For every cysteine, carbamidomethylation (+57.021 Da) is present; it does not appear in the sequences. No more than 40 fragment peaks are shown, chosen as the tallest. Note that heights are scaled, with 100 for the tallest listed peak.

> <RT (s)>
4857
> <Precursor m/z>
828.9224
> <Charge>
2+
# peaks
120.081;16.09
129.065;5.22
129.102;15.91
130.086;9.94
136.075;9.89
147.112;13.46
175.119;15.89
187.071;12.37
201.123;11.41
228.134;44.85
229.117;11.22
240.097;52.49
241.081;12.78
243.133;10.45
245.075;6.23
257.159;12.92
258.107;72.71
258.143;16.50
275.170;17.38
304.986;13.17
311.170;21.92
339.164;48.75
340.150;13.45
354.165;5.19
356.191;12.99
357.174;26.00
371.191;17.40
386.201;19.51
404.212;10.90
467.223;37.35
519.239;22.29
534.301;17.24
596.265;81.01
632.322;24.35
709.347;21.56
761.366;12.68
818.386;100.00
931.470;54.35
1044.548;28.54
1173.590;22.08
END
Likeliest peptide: QQVQELLGELDEQK, near certain, 99%
Modified residues: none
Elemental formula: C70H117N19O27
Explained intensity: 87%
Species: Mus musculus
Observed mass: 1655.830 Da
Residues whose order the peaks leave open: Q1-V3
Marked peaks:
m/z 818.386: y7
m/z 596.265: b5-NH3
m/z 258.107: QE internal
m/z 931.470: y8
m/z 240.097: b2-NH3
m/z 339.164: b3-NH3
m/z 228.134: QV internal
m/z 467.223: b4-NH3
m/z 1044.548: y9
m/z 357.174: VQE internal
m/z 632.322: y5
m/z 519.239: y4
m/z 1173.590: y10
m/z 709.347: b6-NH3
m/z 386.201: y3-H2O
m/z 371.191: QEL internal
m/z 275.170: y2
m/z 258.143: y2-NH3
m/z 129.102: y1-H2O
m/z 147.112: y1
m/z 356.191: b3
m/z 257.159: y2-H2O
m/z 761.366: y6
m/z 187.071: GE internal
m/z 201.123: LD-CO internal
m/z 229.117: LD internal
m/z 404.212: y3
m/z 243.133: EL internal
m/z 130.086: y1-NH3
m/z 245.075: DE internal

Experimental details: The material is from Mus musculus. Conditions of this sample: material: male germ cells; fraction: fraction 1. Enzyme: trypsin. Precursors were fragmented using HCD; instrument: Q Exactive HF.